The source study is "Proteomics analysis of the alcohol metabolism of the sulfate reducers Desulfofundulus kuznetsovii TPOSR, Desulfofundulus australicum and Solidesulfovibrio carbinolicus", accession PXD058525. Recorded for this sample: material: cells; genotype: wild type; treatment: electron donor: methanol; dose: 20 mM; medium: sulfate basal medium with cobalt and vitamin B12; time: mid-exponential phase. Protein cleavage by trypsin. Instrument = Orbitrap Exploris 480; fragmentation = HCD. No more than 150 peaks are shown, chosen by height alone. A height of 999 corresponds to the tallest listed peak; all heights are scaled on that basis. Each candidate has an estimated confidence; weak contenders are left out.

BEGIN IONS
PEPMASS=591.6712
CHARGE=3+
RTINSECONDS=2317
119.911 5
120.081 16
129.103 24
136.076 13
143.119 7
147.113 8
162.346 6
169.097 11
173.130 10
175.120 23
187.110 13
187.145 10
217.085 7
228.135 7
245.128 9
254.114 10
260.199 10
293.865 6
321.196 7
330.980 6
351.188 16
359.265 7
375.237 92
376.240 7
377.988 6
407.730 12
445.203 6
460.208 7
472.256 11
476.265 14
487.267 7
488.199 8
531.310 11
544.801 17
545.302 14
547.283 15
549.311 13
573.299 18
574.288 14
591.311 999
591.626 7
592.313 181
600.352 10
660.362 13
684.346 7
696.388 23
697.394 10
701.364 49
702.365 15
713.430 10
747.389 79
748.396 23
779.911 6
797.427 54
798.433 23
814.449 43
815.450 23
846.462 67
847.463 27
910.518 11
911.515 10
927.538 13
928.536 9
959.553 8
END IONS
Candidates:
1. DVKPFNLLVSEGDVLK, firm
Modified residues: none
Molecular formula: C81H133N19O25
Precursor mass error: +11.1 ppm
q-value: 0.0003
Protein match: Serine/threonine protein kinase (C3Y92_02900, A0A4P6HGN6)
Measured neutral mass: 1771.992 Da
Fragment matches: imm F 120.081, y(1)-H2O 129.103, y(1) 147.113, a(2) 187.110, internal SE 217.085, internal NL 228.135, internal PF 245.128, y(2) 260.199, b(6)^2+ 351.188, y(3) 359.265, b(7)^2+ 407.730, internal PFNL 472.256, internal KPFN 487.267, y(5) 531.310, y(6) 660.362, b(6)-NH3 684.346, b(6) 701.364, b(6) isotope 702.365, y(7) 747.389, y(7) isotope 748.396, b(7)-NH3 797.427, b(7)-NH3 isotope 798.433, b(7) 814.449, b(7) isotope 815.450, y(8) 846.462, y(8) isotope 847.463, b(8)-NH3 910.518, b(8)-NH3 isotope 911.515, b(8) 927.538, b(8) isotope 928.536, y(9) 959.553